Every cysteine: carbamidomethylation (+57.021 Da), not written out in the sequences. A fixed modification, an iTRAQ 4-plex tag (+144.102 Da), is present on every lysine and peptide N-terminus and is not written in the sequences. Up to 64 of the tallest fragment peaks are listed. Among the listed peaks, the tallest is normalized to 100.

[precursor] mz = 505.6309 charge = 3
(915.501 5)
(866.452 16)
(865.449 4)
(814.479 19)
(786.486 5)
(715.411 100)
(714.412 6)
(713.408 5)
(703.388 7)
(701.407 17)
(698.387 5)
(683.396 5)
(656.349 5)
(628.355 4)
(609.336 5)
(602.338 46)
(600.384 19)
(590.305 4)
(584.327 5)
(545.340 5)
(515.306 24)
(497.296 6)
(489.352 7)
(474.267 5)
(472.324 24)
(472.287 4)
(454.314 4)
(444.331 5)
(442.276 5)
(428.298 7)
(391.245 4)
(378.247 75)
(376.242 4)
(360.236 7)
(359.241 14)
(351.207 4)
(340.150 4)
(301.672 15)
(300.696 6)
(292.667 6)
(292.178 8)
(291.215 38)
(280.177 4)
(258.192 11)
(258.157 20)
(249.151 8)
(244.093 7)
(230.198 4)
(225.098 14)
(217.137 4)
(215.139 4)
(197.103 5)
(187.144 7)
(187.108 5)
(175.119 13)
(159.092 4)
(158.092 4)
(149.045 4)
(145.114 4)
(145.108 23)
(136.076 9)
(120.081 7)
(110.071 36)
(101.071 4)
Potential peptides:
1. ITLQDVVSHSK (confidence 0.99)
Modified residues: only the fixed ones
Formula: C61[13C]6H115N17[15N]2O20
Share of listed intensity explained: 78%
Cleavages seen: 10 of 10
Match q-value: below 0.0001
Protein's organism: Mus musculus
Peak labels: {"immonium Q": 101.071, "immonium H": 110.071, "cleaved tag": 145.108, "int VS": 187.108, "int TL-CO": 187.144, "int SH-CO": 197.103, "int TL": 215.139, "int SH": 225.098, "a1": 230.198, "int QD": 244.093, "y3-H2O 2+": 249.151, "y3 2+": 258.157, "b1": 258.192, "y1": 291.215, "y4-H2O 2+": 292.667, "y4 2+": 301.672, "y5 2+": 351.207, "b2": 359.241, "y2-H2O": 360.236, "y2": 378.247, "a3": 444.331, "b3-H2O": 454.314, "b3": 472.324, "y3-H2O": 497.296, "y3": 515.306, "y4-H2O": 584.327, "b4": 600.384, "y4": 602.338, "y5-H2O": 683.396, "b5-NH3": 698.387, "y5": 701.407, "b5": 715.411, "a6": 786.486, "b6": 814.479, "y7": 915.501}

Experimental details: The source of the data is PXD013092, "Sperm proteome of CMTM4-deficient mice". Taxonomy: Mus musculus. Sample conditions: material: sperm; itraq mix: Cmtm4 knockout and wild type. Digested with trypsin. The mass spectrometer was Q Exactive.